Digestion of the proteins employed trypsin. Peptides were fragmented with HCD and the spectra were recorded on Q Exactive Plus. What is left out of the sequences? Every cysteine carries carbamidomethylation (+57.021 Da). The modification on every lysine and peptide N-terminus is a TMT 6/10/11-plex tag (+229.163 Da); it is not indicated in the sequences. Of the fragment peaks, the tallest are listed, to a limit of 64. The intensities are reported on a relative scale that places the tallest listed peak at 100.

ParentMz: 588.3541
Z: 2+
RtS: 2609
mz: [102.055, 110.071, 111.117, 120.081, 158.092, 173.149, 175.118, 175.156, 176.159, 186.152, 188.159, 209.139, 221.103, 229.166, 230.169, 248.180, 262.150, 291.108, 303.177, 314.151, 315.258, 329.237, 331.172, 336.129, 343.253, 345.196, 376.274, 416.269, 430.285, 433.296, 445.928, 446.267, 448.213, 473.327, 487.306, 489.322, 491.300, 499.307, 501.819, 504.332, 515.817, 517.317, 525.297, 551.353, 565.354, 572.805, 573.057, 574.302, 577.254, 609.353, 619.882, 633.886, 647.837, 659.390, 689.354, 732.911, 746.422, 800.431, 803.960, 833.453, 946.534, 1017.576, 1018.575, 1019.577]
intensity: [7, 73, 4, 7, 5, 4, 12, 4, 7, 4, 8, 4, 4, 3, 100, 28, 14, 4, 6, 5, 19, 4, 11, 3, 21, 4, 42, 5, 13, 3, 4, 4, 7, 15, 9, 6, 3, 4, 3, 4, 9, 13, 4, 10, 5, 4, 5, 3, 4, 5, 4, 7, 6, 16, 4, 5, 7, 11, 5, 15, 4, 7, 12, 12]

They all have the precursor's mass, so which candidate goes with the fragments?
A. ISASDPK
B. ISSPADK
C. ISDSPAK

Option: B; peptide: ISSPADK. Ion matches (b and y): 7 for A, 9 for B and 6 for C.

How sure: secure, 98%
Marked peaks:
230.17 → tag ion
315.26 → a_1
343.25 → b_1
376.27 → y_1
430.29 → b_2
489.32 → a_3
491.30 → y_2
499.31 → b_3-H2O
517.32 → b_3
659.39 → y_4
746.42 → y_5
800.43 → b_6
833.45 → y_6